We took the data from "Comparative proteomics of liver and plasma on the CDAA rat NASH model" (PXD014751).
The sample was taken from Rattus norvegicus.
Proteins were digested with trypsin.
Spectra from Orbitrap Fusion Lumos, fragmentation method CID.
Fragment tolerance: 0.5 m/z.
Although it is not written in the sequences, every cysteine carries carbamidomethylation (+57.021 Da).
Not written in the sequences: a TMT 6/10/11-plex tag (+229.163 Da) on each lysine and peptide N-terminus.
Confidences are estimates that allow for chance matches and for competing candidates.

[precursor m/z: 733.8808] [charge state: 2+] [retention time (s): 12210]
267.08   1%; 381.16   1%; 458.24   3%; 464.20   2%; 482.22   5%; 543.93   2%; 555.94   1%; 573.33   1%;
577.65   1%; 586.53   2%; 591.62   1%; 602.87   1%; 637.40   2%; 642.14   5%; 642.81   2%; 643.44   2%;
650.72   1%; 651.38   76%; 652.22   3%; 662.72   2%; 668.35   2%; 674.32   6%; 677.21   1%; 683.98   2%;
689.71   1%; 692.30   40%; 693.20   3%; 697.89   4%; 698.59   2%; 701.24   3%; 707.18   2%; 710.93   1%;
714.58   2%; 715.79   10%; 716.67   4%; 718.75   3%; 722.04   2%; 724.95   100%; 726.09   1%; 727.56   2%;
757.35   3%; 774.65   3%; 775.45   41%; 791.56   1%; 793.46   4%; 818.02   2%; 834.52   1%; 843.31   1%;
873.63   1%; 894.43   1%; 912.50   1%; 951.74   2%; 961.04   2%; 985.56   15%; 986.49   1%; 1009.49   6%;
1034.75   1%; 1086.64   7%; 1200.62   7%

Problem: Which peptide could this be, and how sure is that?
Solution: DIDTTPLTNTF
ID confidence: 99%

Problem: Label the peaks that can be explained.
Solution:
y4: 482.22
y6: 692.30
y7: 793.46
y9: 1009.49
b2: 458.24
b5: 775.45
b7: 985.56
b8: 1086.64
b9: 1200.62
b5-H2O: 757.35
prec-H2O^2: 724.95
y6 13C: 693.20
b7 13C: 986.49